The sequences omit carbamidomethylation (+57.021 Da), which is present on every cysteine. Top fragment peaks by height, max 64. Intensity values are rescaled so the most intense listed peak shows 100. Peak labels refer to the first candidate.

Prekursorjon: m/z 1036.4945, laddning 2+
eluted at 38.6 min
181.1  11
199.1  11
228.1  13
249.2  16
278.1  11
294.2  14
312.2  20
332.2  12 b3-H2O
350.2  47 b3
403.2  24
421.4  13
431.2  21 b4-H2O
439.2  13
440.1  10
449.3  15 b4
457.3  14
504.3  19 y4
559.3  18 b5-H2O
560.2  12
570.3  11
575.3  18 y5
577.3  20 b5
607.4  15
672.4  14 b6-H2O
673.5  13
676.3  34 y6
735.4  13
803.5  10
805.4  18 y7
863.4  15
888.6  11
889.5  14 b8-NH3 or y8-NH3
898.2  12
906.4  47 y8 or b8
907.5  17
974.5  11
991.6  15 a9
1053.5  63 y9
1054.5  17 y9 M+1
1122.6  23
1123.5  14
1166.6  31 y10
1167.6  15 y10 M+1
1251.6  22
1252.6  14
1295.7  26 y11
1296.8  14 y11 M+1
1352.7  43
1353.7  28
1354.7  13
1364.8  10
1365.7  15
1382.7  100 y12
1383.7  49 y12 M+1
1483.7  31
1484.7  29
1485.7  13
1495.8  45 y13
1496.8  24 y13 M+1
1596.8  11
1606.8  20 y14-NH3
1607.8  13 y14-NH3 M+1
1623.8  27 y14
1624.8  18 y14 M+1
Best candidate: EGYVQISEIFTETANNEK
How sure: confident
Alternatives: none
Modifications: none | Explained intensity: 57% | Cleavages seen: 11 of 17 | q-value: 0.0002 | Observed mass: 2070.974 Da | Residues whose order the peaks leave open: E1-Y3, F10-T11, N15-K18

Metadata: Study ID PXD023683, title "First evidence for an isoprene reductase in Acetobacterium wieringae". Conditions of this sample: organism: enrichment culture (Acetobacterium wieringae and Comamonas sp.); material: cells; medium: H2/bicarbonate minimal medium; treatment: isoprene; time: 10 days. Protease for the digest: trypsin. The peptide ions were fragmented by HCD; the mass spectrometer was Orbitrap Fusion Lumos. Expect fragment mass errors of up to 0.5 m/z.